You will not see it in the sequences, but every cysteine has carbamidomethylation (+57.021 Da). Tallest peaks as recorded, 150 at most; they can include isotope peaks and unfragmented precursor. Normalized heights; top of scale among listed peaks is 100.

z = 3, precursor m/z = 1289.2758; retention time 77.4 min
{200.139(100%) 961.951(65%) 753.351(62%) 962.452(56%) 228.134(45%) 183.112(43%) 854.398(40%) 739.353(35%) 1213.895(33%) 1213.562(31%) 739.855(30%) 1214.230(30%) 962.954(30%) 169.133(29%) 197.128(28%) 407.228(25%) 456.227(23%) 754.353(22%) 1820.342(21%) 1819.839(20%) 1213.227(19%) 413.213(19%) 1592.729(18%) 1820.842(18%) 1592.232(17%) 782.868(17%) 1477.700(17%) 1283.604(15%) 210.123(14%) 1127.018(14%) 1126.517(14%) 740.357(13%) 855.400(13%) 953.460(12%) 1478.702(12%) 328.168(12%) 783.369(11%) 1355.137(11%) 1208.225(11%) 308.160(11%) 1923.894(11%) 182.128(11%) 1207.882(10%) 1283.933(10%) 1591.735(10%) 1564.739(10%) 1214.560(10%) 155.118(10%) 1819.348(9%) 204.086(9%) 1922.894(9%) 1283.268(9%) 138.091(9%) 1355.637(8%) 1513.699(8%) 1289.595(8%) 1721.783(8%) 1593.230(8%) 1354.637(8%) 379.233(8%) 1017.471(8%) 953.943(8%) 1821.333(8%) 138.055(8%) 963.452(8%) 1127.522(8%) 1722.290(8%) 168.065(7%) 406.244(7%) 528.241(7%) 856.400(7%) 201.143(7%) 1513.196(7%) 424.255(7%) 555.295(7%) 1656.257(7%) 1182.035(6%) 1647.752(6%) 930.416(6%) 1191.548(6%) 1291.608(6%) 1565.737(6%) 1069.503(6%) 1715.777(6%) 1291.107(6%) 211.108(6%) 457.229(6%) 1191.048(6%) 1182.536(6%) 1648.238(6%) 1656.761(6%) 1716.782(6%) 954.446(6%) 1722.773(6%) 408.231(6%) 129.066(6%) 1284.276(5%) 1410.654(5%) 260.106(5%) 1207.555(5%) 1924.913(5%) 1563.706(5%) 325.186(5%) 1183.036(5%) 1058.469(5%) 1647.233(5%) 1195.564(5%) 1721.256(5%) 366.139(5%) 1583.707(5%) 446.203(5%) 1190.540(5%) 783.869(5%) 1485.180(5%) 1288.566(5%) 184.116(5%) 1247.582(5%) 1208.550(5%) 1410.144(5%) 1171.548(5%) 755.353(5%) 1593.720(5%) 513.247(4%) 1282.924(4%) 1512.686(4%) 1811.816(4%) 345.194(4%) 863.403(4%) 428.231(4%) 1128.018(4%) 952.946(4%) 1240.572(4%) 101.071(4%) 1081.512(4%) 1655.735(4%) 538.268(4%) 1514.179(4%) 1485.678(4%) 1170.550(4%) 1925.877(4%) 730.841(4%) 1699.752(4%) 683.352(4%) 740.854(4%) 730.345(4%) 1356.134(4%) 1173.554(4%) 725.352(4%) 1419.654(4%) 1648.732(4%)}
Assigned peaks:
y3	413.21
y4	528.24
y6	753.35
y7	854.40
y8	953.46
y9	1081.51
y10	1195.56
y13	1477.70
y13++	739.35
y14	1564.74
y14++	782.87
y18	1922.89
y18++	961.95
y20++	1069.50
y22++	1126.52
y23++	1190.54
y27++	1354.64
y30++	1512.69
y32++	1591.74
y34++	1721.26
y36++	1819.35
y36+++	1213.23
b2	228.13
b3	325.19
b4	424.26
b5	555.30
b6	683.35
y13-H2O++	730.35
y13-NH3++	730.84
y18-H2O++	952.95
y19-NH3++	1017.47
y23-NH3++	1182.04
y28-NH3++	1410.14
y33-NH3++	1647.23
b2-H2O	210.12
b2-NH3	211.11
b3-NH3	308.16
b4-H2O	406.24
b4-NH3	407.23
b5-NH3	538.27
b20-NH3	1925.88
a1	101.07
a2	200.14
p-H2O+++	1282.92
int(GA)	129.07
int(VP-CO)	169.13
int(VP)	197.13
int(MQ)	260.11
int(PVM)	328.17
int(PGGFS)	446.20
int(PVMQ)	456.23
int(PVMQG)	513.25
a2 M+1	201.14
b4-NH3 M+1	408.23
int(PVMQ) M+1	457.23
y13++ M+1	739.86
y13++ M+2	740.36
y13++ M+3	740.85
y6 M+1	754.35
y6 M+2	755.35
y14++ M+1	783.37
y14++ M+2	783.87
y7 M+1	855.40
y7 M+2	856.40
y18++ M+1	962.45
y18++ M+2	962.95
y18++ M+3	963.45
y22++ M+1	1127.02
y22++ M+2	1127.52
y22++ M+3	1128.02
y23-NH3++ M+1	1182.54
y23-NH3++ M+2	1183.04
y23++ M+1	1191.05
y23++ M+2	1191.55
y36+++ M+1	1213.56
y36+++ M+2	1213.90
y36+++ M+3	1214.23
p-H2O+++ M+1	1283.27
p-H2O+++ M+2	1283.60
p-H2O+++ M+3	1283.93
y27++ M+1	1355.14
y27++ M+2	1355.64
y27++ M+3	1356.13
y28-NH3++ M+1	1410.65
y13 M+1	1478.70
y30++ M+1	1513.20
y30++ M+2	1513.70
y14 M+1	1565.74
y32++ M+1	1592.23
y32++ M+2	1592.73
y32++ M+3	1593.23
y36++ M+1	1819.84
y36++ M+2	1820.34
y36++ M+3	1820.84
y18 M+1	1923.89
y18 M+2	1924.91
Proposed sequence: QVPVMQGTGMQGASIQGGSQPGGFSPGQNQVTPQDHEK picked at isotope +1 (90%)
Formula: C161H254N50O57S2 | Intensity explained: 79% | Bonds covered: 20 of 37 | Protein: Cleavage stimulation factor subunit 2 (CSTF2, P33240) | Taxon: Homo sapiens | Order not fixed by the main ion series: Q1-V2, G7-T8, G9-Q11, G12-I15, S19-Q20, P21-F24, P26-Q28, P33-Q34, H36-K38

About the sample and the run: Organism(s): Homo sapiens. Recorded for this sample: method: strong cation exchange fractionation; extract: strong cation exchange peptide fraction; fraction: SCX fraction 4. The peptides result from digestion with trypsin. Fragmentation mode: HCD.